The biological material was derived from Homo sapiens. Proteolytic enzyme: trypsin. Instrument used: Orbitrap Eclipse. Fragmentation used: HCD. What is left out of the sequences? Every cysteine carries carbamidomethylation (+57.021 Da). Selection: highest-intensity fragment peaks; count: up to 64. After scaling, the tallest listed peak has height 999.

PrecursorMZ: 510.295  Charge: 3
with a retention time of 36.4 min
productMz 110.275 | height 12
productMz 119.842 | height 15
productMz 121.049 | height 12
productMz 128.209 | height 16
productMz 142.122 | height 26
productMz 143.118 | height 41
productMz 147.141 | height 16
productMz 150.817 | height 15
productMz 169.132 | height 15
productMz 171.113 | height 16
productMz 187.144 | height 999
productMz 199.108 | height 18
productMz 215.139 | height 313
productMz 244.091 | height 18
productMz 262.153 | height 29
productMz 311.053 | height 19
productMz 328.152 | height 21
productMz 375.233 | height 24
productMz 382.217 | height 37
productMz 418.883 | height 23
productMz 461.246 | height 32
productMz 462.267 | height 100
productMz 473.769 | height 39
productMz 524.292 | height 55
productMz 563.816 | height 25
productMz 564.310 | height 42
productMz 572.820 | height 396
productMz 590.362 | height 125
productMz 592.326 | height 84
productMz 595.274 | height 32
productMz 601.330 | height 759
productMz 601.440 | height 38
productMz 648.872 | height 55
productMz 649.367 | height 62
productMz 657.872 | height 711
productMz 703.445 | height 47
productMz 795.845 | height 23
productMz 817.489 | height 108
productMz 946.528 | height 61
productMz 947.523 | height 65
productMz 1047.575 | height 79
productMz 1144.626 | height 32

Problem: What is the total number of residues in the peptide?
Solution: 14 residues.

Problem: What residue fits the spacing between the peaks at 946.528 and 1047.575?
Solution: Gap of 101.047 observed, consistent with residue mass 101.048 for threonine (T).

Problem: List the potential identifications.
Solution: TILGPTENIKSISR
Match confidence: 99%
Close rivals: none found

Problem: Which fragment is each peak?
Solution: {"143.118": "internal-LG-CO", "171.113": "internal-LG", "187.144": "a2", "199.108": "internal-PT", "215.139": "b2", "244.091": "internal-EN", "262.153": "y2", "328.152": "internal-PTE", "375.233": "y3", "462.267": "y4", "473.769": "y8(2+)", "524.292": "y9(2+)", "563.816": "y10-H2O(2+)", "564.310": "y10-NH3(2+)", "572.820": "y10(2+)", "590.362": "y5", "592.326": "y11-H2O(2+)", "601.330": "y11(2+)", "648.872": "y12-H2O(2+)", "657.872": "y12(2+)", "703.445": "y6", "817.489": "y7", "946.528": "y8", "947.523": "y8 iso1", "1047.575": "y9", "1144.626": "y10"}

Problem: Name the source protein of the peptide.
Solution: Mitochondrial-processing peptidase subunit beta (PMPCB, O75439), residues 210 to 223.

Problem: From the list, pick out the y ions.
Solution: y2, y3, y4, y5, y6, y7, y8, y9, y10, y11 and y12.

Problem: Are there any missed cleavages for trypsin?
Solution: Total missed: 1 (after K10).